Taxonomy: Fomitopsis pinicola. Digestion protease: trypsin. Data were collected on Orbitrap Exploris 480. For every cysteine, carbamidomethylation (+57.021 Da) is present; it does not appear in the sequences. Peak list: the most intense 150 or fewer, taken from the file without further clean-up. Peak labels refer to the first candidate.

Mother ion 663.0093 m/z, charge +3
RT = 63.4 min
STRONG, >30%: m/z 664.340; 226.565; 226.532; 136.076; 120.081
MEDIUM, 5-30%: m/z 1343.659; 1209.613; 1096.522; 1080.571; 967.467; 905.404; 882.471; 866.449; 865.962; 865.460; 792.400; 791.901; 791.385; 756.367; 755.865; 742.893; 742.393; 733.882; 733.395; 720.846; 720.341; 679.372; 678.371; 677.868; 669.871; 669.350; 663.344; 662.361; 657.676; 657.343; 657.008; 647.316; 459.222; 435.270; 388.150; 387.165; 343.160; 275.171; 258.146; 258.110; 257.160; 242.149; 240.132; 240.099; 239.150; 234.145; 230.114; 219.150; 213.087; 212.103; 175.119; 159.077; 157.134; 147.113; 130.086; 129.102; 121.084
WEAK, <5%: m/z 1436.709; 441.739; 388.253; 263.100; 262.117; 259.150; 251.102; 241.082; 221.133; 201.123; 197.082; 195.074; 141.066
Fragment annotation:
- 147.113: y1
- 275.171: y2
- 388.253: y3
- 677.868: y12++
- 742.393: y13++
- 865.460: y15++
- 258.110: b2
- 129.102: y1-H2O
- 130.086: y1-NH3
- 258.146: y2-NH3
- 257.160: y5-NH3++
- 669.350: y12-NH3++
- 733.395: y13-H2O++
- 733.882: y13-NH3++
- 240.099: b2-H2O
- 241.082: b2-NH3
- 387.165: b3-H2O
- 388.150: b3-NH3
- 720.341: b12-H2O++
- 755.865: b13-H2O++
- 791.385: b14-H2O++
- 230.114: a2
- 657.008: prec-H2O+++
- 242.149: IQ internal
- 343.160: AEAA internal
- 120.081: imm F
- 121.084: imm F M+1
- 259.150: y2-NH3 M+1
- 657.343: prec-H2O+++ M+1
- 657.676: prec-H2O+++ M+2
- 678.371: y12++ M+1
- 720.846: b12-H2O++ M+1
- 742.893: y13++ M+1
- 756.367: b13-H2O++ M+1
- 865.962: y15++ M+1
Ranked matches:
* QEFVEPLREEAEAAIQK 90%
Formula: C87H139N23O30 | Theoretical neutral mass: 1986.0058 Da | Error: +0.1 ppm | Bond coverage: 6 of 16 | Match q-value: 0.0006 | Protein: Cytochrome P450 (FOMPIDRAFT_1038997, S8DM97) | Protein positions: 355-371 | Residues the ladder does not order: Q1-E2, F3-V4, P6-A14